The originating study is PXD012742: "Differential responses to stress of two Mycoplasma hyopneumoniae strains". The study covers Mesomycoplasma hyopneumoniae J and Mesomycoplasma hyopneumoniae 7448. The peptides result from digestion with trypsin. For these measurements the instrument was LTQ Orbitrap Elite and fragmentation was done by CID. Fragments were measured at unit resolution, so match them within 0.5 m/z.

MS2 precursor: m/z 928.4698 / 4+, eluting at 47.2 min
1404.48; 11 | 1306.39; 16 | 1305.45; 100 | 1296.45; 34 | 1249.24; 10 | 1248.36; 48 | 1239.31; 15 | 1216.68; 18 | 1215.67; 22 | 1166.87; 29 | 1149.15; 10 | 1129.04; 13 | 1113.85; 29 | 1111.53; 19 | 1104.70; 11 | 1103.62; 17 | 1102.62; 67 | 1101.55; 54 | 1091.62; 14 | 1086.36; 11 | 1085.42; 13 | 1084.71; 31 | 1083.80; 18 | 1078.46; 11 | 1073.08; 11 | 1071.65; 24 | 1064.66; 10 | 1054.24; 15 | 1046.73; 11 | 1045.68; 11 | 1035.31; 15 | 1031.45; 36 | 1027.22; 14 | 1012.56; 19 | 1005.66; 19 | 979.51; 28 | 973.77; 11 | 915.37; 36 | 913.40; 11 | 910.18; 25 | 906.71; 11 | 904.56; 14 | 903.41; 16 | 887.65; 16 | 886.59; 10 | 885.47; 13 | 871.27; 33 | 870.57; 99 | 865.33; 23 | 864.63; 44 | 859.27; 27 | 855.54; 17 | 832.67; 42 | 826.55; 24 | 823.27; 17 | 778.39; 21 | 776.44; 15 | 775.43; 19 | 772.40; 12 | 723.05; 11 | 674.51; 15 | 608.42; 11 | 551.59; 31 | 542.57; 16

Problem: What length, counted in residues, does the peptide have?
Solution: Residue count: 31.

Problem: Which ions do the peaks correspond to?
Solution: 674.51 y6; 775.43 y7 +T; 903.41 y8 +Q; 1101.55 y10 +PT; 1215.67 y11 +N; 1005.66 y17++; 1248.36 y21++; 832.67 y21+++; 1305.45 y22++ +N; 870.57 y22+++; 913.40 y23+++ +Q; 1102.62 b9; 723.05 b12++ +NEV; 885.47 y8-H2O; 551.59 y10++ or b9++; 1103.62 b9 isotope

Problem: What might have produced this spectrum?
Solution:
1. EKFDQLRGQNEVEKFLEELYNPTQTSQSPQK (confidence 99%)